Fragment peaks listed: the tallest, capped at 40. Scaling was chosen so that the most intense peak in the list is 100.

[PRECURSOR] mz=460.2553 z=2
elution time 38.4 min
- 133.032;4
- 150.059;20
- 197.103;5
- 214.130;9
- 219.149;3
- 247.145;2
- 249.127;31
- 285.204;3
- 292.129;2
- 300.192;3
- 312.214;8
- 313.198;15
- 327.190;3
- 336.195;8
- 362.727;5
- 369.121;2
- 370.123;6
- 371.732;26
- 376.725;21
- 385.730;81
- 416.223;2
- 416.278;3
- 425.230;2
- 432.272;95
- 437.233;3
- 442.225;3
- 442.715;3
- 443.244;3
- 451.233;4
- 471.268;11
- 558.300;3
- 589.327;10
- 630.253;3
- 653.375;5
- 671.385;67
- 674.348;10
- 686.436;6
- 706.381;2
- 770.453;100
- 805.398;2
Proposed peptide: GRTGVSIVM
Reliability: confident, 99%
Modifications: none; Precursor error: +0.4 ppm; Matched intensity: 62%; Protein: Alpha-1,3-mannosyl-glycoprotein 4-beta-N-acetylglucosaminyltransferase A (MGAT4A, Q9UM21); Precursor neutral mass: 918.496 Da; Order not fixed by the main ion series: G1-R2, T3-V5
Assigned peaks: y1 150.059, b2-NH3 197.103, b2 214.130, y2 249.127, internal-VSI 300.192, b7-H2O^2 327.190, b7^2 336.195, b8-H2O^2 376.725, b8^2 385.730, b5 471.268, b6 558.300, b7-H2O 653.375, b7 671.385, y7 706.381, b8 770.453

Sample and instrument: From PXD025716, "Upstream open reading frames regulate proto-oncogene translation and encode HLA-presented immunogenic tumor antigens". The origin of the sample is Homo sapiens. Experimental condition: material: CD34-enriched hematopoietic progenitor cells from mobilized blood; clinical group: benign (no hematological malignancy); extract: HLA class I peptides (W6/32 immunoaffinity); method: nano-LC-MS/MS, Orbitrap Fusion Lumos, CID, positive. Protease treatment was omitted before the peptides were measured. Ions fragmented via CID.